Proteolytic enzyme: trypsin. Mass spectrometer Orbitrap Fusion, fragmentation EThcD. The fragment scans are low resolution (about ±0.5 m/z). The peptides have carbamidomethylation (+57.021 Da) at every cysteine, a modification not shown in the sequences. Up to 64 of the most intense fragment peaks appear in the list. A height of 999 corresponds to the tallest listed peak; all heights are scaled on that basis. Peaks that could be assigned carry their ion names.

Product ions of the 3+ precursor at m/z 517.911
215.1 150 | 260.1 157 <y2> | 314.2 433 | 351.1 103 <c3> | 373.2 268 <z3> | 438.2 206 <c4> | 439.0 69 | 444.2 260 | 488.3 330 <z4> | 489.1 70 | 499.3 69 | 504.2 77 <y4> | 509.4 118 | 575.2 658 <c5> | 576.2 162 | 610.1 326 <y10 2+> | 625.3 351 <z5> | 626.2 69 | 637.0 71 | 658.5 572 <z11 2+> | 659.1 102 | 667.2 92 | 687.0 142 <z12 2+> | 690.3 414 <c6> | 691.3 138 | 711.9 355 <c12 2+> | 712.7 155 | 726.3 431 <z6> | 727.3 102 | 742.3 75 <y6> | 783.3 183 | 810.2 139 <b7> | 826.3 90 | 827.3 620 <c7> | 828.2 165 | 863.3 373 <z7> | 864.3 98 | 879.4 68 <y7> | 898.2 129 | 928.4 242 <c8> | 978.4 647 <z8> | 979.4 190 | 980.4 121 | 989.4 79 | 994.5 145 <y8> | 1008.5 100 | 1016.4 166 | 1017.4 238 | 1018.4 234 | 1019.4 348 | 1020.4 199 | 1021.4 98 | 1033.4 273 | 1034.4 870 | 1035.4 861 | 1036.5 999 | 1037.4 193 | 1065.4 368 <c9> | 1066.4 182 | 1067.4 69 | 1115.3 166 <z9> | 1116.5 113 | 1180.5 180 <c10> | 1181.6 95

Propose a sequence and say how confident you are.
YGLSHDHTHDEIK (confidence 99%)